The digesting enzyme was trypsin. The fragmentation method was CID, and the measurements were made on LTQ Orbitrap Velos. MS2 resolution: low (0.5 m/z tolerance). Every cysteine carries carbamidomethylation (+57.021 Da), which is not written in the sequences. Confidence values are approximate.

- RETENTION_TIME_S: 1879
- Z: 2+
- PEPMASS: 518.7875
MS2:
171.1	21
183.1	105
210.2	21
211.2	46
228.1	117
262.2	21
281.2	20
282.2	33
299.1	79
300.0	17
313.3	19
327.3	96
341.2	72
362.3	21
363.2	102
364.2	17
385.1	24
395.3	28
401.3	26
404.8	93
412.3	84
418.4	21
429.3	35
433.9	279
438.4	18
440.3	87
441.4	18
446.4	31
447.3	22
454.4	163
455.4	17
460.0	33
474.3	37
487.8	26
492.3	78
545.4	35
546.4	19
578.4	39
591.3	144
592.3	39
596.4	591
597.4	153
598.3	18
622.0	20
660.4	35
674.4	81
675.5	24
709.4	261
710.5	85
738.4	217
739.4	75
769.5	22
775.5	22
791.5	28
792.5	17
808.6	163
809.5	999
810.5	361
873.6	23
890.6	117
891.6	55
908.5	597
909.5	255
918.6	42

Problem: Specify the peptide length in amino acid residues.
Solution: Length: 9 residues.

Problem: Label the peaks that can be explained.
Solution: 262.2 -> y_2, 363.2 -> y_3, 492.3 -> y_4, 591.3 -> y_5, 738.4 -> y_6, 809.5 -> y_7, 908.5 -> y_8, 228.1 -> b_2, 299.1 -> b_3, 446.4 -> b_4, 545.4 -> b_5, 674.4 -> b_6, 775.5 -> b_7, 890.6 -> b_8, 474.3 -> y_4-H2O, 791.5 -> y_7-H2O, 210.2 -> b_2-H2O, 211.2 -> b_2-NH3, 281.2 -> b_3-H2O, 282.2 -> b_3-NH3, 429.3 -> b_4-NH3, 418.4 -> a_4, 364.2 -> y_3 iso1, 592.3 -> y_5 iso1, 675.5 -> b_6 iso1, 739.4 -> y_6 iso1, 810.5 -> y_7 iso1, 891.6 -> b_8 iso1, 909.5 -> y_8 iso1

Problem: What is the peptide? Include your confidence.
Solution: KVAFVETDK (99%)

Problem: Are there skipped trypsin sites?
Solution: missed=1; after K1.

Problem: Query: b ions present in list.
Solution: b2, b3, b4, b5, b6, b7 and b8.

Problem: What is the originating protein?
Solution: NADH oxidase (NOxase) (nox, Q601A3, Mesomycoplasma hyopneumoniae), residues 225 to 233.